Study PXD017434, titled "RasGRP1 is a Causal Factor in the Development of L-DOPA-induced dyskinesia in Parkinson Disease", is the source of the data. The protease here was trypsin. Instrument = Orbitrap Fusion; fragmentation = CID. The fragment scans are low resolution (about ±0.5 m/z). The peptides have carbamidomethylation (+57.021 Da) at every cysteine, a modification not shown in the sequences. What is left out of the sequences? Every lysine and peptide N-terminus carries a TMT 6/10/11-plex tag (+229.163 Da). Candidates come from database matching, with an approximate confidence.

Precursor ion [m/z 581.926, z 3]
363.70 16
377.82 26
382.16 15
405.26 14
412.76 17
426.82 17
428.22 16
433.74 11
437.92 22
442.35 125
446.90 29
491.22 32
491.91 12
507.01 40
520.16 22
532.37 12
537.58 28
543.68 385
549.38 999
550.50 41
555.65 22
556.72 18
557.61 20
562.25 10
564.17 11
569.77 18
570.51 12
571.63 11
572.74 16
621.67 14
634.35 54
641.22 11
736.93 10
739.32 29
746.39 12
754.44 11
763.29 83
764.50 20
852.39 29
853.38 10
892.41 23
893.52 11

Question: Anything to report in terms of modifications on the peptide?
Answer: Yes, it bears phosphorylation on S3.

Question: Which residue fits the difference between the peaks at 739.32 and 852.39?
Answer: The difference is 113.07, which corresponds to leucine or isoleucine (L/I), residue mass 113.08.

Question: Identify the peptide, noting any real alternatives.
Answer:
1. DIS[+79.9663]NLEENDETR (99%)

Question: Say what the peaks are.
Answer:
520.16 y4
634.35 y5
763.29 y6
892.41 y7
446.90 y7++
739.32 b4
852.39 b5
491.22 b6++
555.65 b7++
442.35 b6-H3PO4++
507.01 b7-H3PO4++
549.38 prec-H3PO4+++
853.38 b5 M+1
893.52 y7 M+1

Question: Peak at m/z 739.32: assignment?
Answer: Ion: b4. m/z: 739.32. Corresponds to the first 4 residues (DISN), charge 1+.

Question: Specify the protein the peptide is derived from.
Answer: Sodium-dependent neutral amino acid transporter SLC6A17 (Slc6a17, Q8BJI1), residues 663 to 674.